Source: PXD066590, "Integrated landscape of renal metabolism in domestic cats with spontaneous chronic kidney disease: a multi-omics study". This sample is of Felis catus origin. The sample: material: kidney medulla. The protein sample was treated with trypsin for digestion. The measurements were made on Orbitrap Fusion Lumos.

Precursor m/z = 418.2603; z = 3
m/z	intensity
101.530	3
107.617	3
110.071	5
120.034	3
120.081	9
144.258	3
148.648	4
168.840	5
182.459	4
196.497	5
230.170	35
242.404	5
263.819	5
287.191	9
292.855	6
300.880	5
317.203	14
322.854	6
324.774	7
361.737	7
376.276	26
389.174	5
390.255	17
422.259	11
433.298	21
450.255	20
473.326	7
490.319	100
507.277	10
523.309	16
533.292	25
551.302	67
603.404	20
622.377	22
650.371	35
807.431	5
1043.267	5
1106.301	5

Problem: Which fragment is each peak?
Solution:
mz,ion
376.276,y1 +K[+229.1629]
433.298,y2 +G
490.319,y3 +G
603.404,y4 +L
287.191,b1 +[+229.1629]-G
450.255,b2 +Y
551.302,b3 +T
650.371,b4 +V
533.292,b3-H2O
422.259,a2
523.309,a3
622.377,a4
230.170,tag ion

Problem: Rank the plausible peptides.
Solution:
  [+229.1629]-GYTVLGGK[+229.1629]: almost certain

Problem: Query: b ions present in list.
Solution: b1, b2, b3 and b4.

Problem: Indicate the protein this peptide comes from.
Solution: Fatty acid synthase (FASN, A0ABI7YDG3), residues 622 to 629.

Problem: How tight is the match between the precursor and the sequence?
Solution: The deviation from the calculated m/z of 418.2604 is -0.2 ppm.

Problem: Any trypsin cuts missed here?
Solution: Count: 0.